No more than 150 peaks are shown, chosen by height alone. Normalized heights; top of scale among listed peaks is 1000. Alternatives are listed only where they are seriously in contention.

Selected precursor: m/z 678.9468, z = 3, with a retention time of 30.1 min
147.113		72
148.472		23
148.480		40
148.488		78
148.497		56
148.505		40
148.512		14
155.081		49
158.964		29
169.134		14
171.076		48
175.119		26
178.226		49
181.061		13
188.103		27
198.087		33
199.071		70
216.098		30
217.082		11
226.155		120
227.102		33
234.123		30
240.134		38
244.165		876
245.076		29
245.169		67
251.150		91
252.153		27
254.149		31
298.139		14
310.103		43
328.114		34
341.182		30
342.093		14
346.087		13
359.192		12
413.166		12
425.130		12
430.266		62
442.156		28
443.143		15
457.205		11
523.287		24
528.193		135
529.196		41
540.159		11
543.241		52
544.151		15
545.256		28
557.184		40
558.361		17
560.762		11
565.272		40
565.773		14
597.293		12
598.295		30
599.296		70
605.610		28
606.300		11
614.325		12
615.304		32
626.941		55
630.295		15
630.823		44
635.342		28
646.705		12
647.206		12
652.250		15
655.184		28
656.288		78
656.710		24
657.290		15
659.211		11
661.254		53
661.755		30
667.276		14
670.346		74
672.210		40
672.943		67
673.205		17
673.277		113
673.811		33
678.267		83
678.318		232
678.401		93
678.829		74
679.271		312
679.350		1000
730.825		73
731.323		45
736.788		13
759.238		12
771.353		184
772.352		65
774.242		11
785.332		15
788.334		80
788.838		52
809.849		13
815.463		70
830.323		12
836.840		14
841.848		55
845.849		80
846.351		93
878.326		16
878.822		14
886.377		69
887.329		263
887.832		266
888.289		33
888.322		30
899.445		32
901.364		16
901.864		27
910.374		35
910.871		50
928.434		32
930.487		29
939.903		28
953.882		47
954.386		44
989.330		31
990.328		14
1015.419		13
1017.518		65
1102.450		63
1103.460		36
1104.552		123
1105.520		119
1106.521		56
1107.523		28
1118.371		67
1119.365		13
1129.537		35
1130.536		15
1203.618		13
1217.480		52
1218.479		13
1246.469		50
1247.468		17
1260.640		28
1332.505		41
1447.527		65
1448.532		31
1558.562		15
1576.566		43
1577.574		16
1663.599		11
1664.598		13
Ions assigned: 147.113 y1, 244.165 y2, 359.192 y3, 545.256 y5, 771.353 y7, 899.445 y8, 1129.537 y10, 565.272 y10^2+, 730.825 y13^2+, 788.334 y14^2+, 845.849 y15^2+, 910.374 y16^2+, 953.882 y17^2+, 216.098 b2, 226.155 y2-H2O, 341.182 y3-H2O, 656.288 y6-H2O, 836.840 y15-H2O^2+, 901.364 y16-H2O^2+, 901.864 y16-NH3^2+, 198.087 b2-H2O, 199.071 b2-NH3, 328.114 b3-NH3, 442.156 b4-H2O, 443.143 b4-NH3, 557.184 b5-H2O, 672.210 b6-H2O, 759.238 b7-H2O, 888.289 b8-H2O, 989.330 b9-H2O, 1118.371 b10-H2O, 1246.469 b11-H2O, 736.788 b13-H2O^2+, 887.329 b16-H2O^2+, 188.103 a2, 672.943 parent-H2O^3+, 673.277 parent-NH3^3+, 217.082 int SE, 227.102 int PE, 245.076 int ED, 298.139 int PEA, 346.087 int DDD, 413.166 int PEAD, 528.193 int PEADD, 245.169 y2 iso1, 529.196 int PEADD iso1, 565.773 y10^2+ iso1, 657.290 y6-H2O iso1, 731.323 y13^2+ iso1, 772.352 y7 iso1, 788.838 y14^2+ iso1, 846.351 y15^2+ iso1, 887.832 b16-H2O^2+ iso1, 910.871 y16^2+ iso1, 954.386 y17^2+ iso1, 990.328 b9-H2O iso1, 1119.365 b10-H2O iso1, 1130.536 y10 iso1, 1247.468 b11-H2O iso1
Candidates, best first: {"QSEDDDSETEKPEADDPK": "99%"}
Bonds covered: 12 of 17 | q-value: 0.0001 | Source protein: SAP30-binding protein (Sap30bp, Q02614) | Taxon: Mus musculus | Observed mass: 2033.819 Da | Residues whose order the peaks leave open: D6-E8, T9-E10, P12-E13, A14-D15

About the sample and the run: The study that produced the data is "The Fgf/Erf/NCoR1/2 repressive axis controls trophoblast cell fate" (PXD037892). Organism(s): Mus musculus. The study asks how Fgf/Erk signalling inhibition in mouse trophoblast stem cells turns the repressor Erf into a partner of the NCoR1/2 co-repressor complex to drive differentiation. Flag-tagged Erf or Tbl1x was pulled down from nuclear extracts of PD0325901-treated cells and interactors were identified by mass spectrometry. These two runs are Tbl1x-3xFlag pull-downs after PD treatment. The sample: strain: TSGFP trophoblast stem cell line; material: trophoblast stem cells; genotype: Tbl1x-3xFlag overexpression; treatment: PD0325901; dose: 3 µM; extract: anti-FLAG co-immunoprecipitation of nuclear extract, on-bead digest; method: Orbitrap Fusion Lumos. Protein cleavage by trypsin. Acquired with HCD fragmentation.